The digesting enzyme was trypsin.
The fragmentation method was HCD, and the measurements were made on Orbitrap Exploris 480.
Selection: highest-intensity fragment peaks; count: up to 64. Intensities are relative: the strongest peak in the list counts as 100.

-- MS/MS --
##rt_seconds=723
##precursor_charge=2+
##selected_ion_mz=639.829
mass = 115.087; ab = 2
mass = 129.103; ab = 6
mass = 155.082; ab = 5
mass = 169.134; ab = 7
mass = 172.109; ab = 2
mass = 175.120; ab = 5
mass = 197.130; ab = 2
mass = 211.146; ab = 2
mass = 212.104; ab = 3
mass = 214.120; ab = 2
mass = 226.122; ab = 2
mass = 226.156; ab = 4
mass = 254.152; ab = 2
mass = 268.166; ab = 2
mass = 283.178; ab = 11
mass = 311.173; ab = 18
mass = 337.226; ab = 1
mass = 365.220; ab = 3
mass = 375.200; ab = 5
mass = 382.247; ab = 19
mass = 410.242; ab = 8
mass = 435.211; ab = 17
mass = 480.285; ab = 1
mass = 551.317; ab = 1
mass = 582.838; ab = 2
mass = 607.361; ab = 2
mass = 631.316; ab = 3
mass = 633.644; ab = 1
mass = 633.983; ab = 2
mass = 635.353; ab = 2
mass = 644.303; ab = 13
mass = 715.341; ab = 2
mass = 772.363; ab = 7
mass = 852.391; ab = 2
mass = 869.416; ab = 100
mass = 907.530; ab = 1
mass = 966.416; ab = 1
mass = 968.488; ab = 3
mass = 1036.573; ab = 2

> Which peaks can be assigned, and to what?
  129.103 a2
  155.082 internal GP
  169.134 internal PV-CO
  175.120 y1
  197.130 internal PV
  212.104 internal GGP
  214.120 b3
  226.122 internal PGA
  254.152 internal GPV
  283.178 a4
  311.173 b4
  375.200 y3
  382.247 a5
  410.242 b5
  435.211 y9^2
  607.361 a8
  631.316 p-NH3^2
  635.353 b8
  644.303 y6
  715.341 y7
  772.363 y8
  852.391 y9-NH3
  869.416 y9
  968.488 y10

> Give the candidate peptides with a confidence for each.
VGGPVPGAPGDAER (secure, 99%)

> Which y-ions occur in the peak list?
y1, y3, y6, y7, y8, y9 and y10.

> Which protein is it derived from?
Heme exporter protein C (DEACI_1032, A0A8S0W752), residues 174 to 187.

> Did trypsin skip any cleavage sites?
Missed sites: 0.

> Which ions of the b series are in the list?
b3, b4, b5 and b8.